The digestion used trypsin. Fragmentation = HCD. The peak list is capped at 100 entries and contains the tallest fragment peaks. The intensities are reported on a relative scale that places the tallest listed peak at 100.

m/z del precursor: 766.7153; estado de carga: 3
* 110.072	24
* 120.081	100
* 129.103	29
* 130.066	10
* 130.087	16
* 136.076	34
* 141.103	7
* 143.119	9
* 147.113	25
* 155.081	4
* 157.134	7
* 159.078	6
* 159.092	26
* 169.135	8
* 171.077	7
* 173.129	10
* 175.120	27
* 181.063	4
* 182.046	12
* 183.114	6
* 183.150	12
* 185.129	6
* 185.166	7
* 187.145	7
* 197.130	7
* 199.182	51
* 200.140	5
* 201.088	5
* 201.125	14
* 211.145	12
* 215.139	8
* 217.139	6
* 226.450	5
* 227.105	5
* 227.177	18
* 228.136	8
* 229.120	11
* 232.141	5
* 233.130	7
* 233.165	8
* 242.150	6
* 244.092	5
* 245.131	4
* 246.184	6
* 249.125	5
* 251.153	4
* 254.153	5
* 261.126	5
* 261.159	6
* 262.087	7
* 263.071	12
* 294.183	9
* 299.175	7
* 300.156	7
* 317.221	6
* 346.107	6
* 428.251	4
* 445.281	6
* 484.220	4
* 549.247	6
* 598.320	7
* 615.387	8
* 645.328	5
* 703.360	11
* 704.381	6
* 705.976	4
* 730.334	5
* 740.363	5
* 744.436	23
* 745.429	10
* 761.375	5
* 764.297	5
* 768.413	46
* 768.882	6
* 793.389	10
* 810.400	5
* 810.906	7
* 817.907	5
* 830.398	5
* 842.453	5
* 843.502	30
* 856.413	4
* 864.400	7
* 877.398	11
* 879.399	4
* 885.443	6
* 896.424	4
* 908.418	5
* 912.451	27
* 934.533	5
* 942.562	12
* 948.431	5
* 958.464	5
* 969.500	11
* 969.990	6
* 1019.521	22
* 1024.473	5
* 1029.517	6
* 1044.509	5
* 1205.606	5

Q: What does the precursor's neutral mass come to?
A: Computed: 2297.124 Da. Method: (m/z − 1.00728) × 3.

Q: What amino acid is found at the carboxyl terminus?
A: Lysine, symbol K.

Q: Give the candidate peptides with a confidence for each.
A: LIADDSDFFANM[Oxidation]VVEAVQAVK (99%)

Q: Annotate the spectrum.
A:
120.081,imm F
199.182,a(2)
843.502,y(8)
129.103,y(1)-H2O
147.113,y(1)
744.436,y(7)
227.177,b(2)
130.087,y(1)-NH3
942.562,y(9)
877.398,b(8)
615.387,y(6)
300.156,int. IAD
299.175,int. AVQ
246.184,y(2)
445.281,y(4)
317.221,y(3)
1024.473,b(9)
730.334,b(7)
428.251,y(4)-NH3

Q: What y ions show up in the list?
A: y1, y2, y3, y4, y6, y7, y8 and y9.